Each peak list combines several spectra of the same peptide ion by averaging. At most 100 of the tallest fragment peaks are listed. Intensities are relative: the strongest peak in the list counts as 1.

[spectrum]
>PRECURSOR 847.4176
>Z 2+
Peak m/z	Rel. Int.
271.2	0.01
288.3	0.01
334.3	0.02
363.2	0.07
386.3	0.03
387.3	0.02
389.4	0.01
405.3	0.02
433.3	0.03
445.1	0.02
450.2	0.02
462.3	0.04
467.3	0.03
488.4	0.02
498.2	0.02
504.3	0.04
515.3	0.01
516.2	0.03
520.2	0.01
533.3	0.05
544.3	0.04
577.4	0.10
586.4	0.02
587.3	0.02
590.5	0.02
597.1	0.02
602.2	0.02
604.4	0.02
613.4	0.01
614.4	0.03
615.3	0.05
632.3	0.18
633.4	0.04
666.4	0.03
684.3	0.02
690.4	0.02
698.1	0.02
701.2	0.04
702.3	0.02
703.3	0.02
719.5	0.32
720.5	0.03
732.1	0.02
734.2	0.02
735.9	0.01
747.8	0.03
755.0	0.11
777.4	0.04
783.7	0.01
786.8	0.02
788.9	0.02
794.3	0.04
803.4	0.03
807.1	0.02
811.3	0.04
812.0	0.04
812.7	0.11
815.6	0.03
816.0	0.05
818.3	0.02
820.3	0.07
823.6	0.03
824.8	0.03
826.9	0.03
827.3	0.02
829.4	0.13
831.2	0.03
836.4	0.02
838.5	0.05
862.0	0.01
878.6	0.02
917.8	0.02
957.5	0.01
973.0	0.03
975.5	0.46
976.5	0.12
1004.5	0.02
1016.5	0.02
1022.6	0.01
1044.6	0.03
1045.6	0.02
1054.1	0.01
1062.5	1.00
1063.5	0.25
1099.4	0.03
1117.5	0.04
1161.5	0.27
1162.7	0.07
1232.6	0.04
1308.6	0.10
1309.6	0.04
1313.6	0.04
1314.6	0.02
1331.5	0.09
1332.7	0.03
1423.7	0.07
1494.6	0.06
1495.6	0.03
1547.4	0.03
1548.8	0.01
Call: AQADFVSPTSIDVSEK, probability 99%
PTMs: none | Formula: C73H116N18O28 | Backbone bonds with an ion: 13 of 15 | Protein's organism: Schizosaccharomyces pombe
Fragment matches: {"1062.5": "y10", "975.5": "y9", "719.5": "b7", "1161.5": "y11", "1063.5": "y10 13C", "632.3": "b6", "976.5": "y9 13C", "577.4": "y5", "1308.6": "y12", "1331.5": "b13", "1162.7": "y11 13C", "363.2": "y3", "1423.7": "y13", "1494.6": "y14", "838.5": "prec-18^2+", "615.3": "b6-17", "533.3": "b5", "633.4": "b6 13C", "701.2": "b7-18", "1117.5": "b11", "777.4": "y7", "1309.6": "y12 13C", "812.0": "y15^2+", "1313.6": "b13-18", "462.3": "y4", "1232.6": "b12", "1495.6": "y14 13C", "1332.7": "b13 13C", "614.4": "b6-18", "720.5": "b7 13C", "1099.4": "b11-18", "386.3": "b4", "1044.6": "y10-18", "516.2": "b5-17", "690.4": "y6", "878.6": "y8"}

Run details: Taxonomy: Schizosaccharomyces pombe. The fragments were produced by CID. Expect fragment mass errors of up to 0.5 m/z.